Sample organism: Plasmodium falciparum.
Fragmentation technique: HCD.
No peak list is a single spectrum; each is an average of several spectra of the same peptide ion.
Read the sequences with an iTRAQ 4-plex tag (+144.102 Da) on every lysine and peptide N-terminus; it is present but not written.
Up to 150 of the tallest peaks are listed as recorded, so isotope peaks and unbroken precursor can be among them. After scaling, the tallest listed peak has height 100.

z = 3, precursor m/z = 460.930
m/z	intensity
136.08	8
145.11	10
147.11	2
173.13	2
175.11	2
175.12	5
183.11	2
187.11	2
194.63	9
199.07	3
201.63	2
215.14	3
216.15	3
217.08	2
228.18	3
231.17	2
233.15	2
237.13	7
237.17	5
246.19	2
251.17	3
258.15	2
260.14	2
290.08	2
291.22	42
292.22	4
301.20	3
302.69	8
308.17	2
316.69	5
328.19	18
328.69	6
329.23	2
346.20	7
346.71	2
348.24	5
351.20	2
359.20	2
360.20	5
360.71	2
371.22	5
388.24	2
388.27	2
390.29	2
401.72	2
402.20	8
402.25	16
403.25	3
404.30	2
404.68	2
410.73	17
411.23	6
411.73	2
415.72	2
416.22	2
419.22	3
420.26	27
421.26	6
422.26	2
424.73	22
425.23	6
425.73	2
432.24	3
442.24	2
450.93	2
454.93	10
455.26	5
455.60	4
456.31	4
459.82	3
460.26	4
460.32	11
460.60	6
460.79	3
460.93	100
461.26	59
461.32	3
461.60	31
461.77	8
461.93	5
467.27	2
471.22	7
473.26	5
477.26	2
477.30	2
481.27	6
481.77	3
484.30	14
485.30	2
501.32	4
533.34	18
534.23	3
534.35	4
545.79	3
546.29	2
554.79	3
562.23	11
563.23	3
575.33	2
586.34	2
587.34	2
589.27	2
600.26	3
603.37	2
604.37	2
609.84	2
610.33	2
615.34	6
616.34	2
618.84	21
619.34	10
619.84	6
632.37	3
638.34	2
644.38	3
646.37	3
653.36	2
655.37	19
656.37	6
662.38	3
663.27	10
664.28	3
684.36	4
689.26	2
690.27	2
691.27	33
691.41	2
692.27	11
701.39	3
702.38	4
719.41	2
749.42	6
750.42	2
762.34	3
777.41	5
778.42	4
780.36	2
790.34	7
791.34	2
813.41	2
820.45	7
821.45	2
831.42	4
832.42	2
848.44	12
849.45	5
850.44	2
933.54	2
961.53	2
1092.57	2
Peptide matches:
* SRLMSELEK (0.99)
Molecular formula: C53[13C]6H105N15[15N]2O18S; Calculated monoisotopic mass: 1379.7686 Da; Order not shown by the fragments: none
Interpreted peaks: precursor^3 at 460.93; precursor^3 13C at 461.26; y1 at 291.22; precursor^3 13C2 at 461.60; y2 at 420.26; b6^2 at 424.73; y3 at 533.34; y2-H2O at 402.25; b3-NH3 at 484.30; b6 at 848.44; precursor-H2O^3 at 454.93; intact tag at 145.11; b2^2 at 194.63; a6 at 820.45; b6^2 13C at 425.23; b4-NH3 at 615.34; y2 13C at 421.26; b7^2 at 481.27; y5 at 749.42; b6 13C at 849.45; b5^2 at 360.20; precursor^3 13C3 at 461.93; precursor-H2O^3 13C at 455.26; b2-NH3 at 371.22; b4^2 at 316.69; b3 at 501.32; b5-NH3 at 702.38; precursor-H2O^3 13C2 at 455.60; y3 13C at 534.35; y1 13C at 292.22; b6-NH3 at 831.42; b8^2 at 545.79; y4-H2O at 644.38; y4 at 662.38; b7^2 13C at 481.77; b3^2 at 251.17; internal-SE-H2O at 199.07; b5-H2O at 701.39; b4 at 632.37; y2-H2O 13C at 403.25; b6^2 13C2 at 425.73; b3-NH3 13C at 485.30; b5^2 13C at 360.71; b7 at 961.53; internal-SE at 217.08; y2 13C2 at 422.26; b6-H2O^2 at 415.72; a4 at 604.37; b5 at 719.41; b5-H2O^2 at 351.20; b8^2 13C at 546.29; y2-H2O^2 at 201.63; y8^2 at 575.33; b2 at 388.24; b4-NH3^2 at 308.17; a5 at 691.41; b4-NH3 13C at 616.34; y5 13C at 750.42; a6 13C at 821.45; b6-H2O^2 13C at 416.22; b6-NH3 13C at 832.42; b6 13C2 at 850.44; a7 at 933.54